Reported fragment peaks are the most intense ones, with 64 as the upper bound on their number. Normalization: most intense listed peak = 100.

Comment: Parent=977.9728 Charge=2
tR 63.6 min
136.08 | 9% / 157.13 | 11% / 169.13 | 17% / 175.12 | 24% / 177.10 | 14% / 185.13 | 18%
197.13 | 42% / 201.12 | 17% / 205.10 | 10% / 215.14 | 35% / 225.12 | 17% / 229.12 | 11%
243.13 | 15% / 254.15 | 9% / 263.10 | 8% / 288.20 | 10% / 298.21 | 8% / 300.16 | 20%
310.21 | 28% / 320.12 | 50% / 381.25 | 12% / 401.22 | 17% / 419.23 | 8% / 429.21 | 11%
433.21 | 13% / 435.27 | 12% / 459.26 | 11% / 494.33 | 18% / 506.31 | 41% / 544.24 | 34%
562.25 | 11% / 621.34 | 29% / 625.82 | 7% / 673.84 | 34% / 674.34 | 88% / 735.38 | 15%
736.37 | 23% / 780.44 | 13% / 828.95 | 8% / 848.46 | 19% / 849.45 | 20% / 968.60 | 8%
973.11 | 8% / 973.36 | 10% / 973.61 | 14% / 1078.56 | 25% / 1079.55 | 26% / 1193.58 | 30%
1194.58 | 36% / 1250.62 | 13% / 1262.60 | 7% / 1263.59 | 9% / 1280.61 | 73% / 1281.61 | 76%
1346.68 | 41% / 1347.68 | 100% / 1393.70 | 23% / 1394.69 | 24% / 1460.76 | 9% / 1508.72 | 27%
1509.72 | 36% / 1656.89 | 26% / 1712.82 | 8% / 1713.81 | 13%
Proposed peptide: ELGFDLSDTELNN[Deamidated]AFIR (0.99)
Modified residues: deamidation on N13; Chemical formula: C86H131N21O31; Monoisotopic mass: 1953.9320 Da; Precursor mass error: -0.5 ppm; Matched intensity: 51%; Bonds covered: 14 of 16; Taxon: Synechocystis sp.; Neutral mass: 1953.931 Da; Order not shown by the fragments: E1-L2, T9-E10
Ion assignments: 175.12: y(1), 215.14: a(2), 225.12: b(2)-H2O, 243.13: b(2), 288.20: y(2), 300.16: b(3), 320.12: internal GFD, 429.21: b(4)-H2O, 433.21: internal LGFD, 435.27: y(3), 506.31: y(4), 544.24: b(5)-H2O, 562.25: b(5), 621.34: y(5), 735.38: y(6), 848.46: y(7), 1078.56: y(9), 1193.58: y(10), 1194.58: y(10) 13C, 1262.60: y(11)-H2O, 1263.59: y(11)-NH3, 1280.61: y(11), 1281.61: y(11) 13C, 1393.70: y(12), 1394.69: y(12) 13C, 1508.72: y(13), 1509.72: y(13) 13C, 1712.82: y(15), 1713.81: y(15) 13C

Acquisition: In terms of species, the sample is from Synechocystis sp. PCC 6803 substr. GT-I. Sample conditions: strain: PCC 6803 substrain GT-I; material: cells; medium: BG-11; setting: turbidostat photobioreactor, artificial day-night light regime, 7% CO2. The protein sample was treated with trypsin for digestion. Run on Q Exactive HF, fragmented with HCD.